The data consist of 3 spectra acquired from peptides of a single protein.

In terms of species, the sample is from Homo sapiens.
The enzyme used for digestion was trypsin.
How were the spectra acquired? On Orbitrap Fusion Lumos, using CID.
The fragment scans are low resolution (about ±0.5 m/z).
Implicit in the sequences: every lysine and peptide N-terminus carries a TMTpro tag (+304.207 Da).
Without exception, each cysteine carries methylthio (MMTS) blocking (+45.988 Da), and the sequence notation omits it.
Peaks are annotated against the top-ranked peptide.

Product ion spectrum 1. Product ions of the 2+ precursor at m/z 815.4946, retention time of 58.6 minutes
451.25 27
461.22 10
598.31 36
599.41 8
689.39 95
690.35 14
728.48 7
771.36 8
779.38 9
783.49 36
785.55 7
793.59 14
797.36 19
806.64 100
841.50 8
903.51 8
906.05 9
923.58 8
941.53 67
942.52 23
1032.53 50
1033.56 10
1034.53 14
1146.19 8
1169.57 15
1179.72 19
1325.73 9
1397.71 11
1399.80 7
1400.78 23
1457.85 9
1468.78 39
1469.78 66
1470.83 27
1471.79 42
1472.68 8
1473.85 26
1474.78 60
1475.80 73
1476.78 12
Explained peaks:
m/z 451.25: y1
m/z 461.22: b1
m/z 598.31: y2
m/z 599.41: y2 13C
m/z 689.39: b3
m/z 690.35: b3 13C
m/z 806.64: precursor-H2O++
m/z 903.51: b5
m/z 923.58: y5-H2O
m/z 941.53: y5
m/z 942.52: y5 13C
m/z 1032.53: b6
m/z 1033.56: b6 13C
m/z 1169.57: y7
m/z 1179.72: b7
Best match: RLDTLEFK - 95%

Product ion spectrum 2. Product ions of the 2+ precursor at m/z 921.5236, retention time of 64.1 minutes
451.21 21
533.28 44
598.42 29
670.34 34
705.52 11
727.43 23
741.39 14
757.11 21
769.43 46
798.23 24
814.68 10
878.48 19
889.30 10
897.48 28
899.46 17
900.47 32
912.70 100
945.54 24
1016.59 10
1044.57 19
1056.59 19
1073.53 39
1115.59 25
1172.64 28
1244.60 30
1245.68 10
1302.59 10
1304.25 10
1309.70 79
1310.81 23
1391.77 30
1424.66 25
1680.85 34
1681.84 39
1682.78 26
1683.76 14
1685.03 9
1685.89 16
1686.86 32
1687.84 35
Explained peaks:
m/z 451.21: y1
m/z 533.28: b2
m/z 598.42: y2
m/z 670.34: b3
m/z 727.43: y3
m/z 741.39: a4
m/z 769.43: b4
m/z 897.48: b5
m/z 912.70: precursor-H2O++
m/z 945.54: y5
m/z 1016.59: a6
m/z 1044.57: b6
m/z 1056.59: y6-NH3
m/z 1073.53: y6
m/z 1115.59: b7
m/z 1172.64: y7
m/z 1244.60: b8
m/z 1245.68: b8 13C
m/z 1309.70: y8
m/z 1310.81: y8 13C
m/z 1391.77: b9
m/z 1424.66: y9
Best match: LDHVQFAEFK - 99%

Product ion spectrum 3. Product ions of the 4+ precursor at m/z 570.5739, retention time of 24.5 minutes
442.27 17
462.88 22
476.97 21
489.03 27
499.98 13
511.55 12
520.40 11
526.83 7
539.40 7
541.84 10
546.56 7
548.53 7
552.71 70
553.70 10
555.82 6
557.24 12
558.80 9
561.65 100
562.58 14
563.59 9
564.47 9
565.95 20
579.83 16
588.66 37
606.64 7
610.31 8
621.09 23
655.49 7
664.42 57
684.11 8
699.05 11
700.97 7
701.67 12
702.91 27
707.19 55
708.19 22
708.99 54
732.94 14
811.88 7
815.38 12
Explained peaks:
m/z 476.97: b6++
m/z 499.98: y3++
m/z 520.40: b7++
m/z 621.09: y5++
m/z 655.49: y6-H2O++
m/z 664.42: y6++
m/z 699.05: b10++
m/z 732.94: y7++
m/z 811.88: y9++
m/z 815.38: b5
Best match: QHSSAHSNQDKK - 99%

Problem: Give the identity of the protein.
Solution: Lysine-specific demethylase RSBN1L (RSBN1L, Q6PCB5).

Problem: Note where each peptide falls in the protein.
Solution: RLDTLEFK (339-346), LDHVQFAEFK (790-799), QHSSAHSNQDKK (829-840).

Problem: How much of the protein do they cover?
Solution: They cover 4% of the protein, 30 of its 846 residues.